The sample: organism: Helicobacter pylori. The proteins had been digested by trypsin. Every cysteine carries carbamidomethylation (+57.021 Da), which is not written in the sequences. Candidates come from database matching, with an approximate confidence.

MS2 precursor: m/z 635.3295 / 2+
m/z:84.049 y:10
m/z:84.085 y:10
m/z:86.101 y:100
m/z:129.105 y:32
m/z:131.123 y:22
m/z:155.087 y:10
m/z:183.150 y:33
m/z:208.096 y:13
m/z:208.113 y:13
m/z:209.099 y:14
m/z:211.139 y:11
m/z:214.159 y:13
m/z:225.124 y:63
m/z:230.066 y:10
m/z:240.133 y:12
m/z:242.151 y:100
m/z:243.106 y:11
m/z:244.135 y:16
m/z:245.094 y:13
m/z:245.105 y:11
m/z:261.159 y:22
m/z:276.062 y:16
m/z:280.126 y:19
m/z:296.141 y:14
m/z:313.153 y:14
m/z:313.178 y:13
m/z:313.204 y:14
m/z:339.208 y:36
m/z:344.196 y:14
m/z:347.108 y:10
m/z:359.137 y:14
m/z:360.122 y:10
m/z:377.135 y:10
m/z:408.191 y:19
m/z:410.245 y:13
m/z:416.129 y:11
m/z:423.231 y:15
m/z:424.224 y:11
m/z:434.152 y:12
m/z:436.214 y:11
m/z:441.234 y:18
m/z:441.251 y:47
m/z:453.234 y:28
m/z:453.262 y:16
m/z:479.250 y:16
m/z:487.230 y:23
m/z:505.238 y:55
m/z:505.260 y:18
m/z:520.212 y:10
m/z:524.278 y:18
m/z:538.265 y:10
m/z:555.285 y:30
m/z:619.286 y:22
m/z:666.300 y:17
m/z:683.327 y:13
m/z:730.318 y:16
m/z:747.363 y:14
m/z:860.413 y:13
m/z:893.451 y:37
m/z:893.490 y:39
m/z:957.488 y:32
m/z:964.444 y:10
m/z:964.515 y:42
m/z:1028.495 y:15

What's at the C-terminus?
Lysine, written K.

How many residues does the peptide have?
It has 11 residues.

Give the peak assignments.
129.105,y1-18
225.124,b2-17
242.151,b2
261.159,y2
344.196,y3-64
359.137,internal NPM(ox)
408.191,y3
410.245,b4
441.251,y4-64
479.250,y8^2
505.238,y4
619.286,y5
730.318,y6-17
860.413,y7
893.490,y8-64
957.488,y8

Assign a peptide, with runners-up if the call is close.
- IQAPLQNPM(ox)NK: confident, 99%

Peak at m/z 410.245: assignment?
m/z 410.245 is due to b4, that is, the first 4 residues (IQAP), charge 1+.

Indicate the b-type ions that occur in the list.
b2 and b4.

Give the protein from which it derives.
Polyisoprenoid-binding protein (HK440_07125, A0A0J8GYW4, Helicobacter pylori), residues 129 to 139; number of other genes with the same peptide: 33.

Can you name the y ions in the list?
y2, y3, y4, y5, y7 and y8.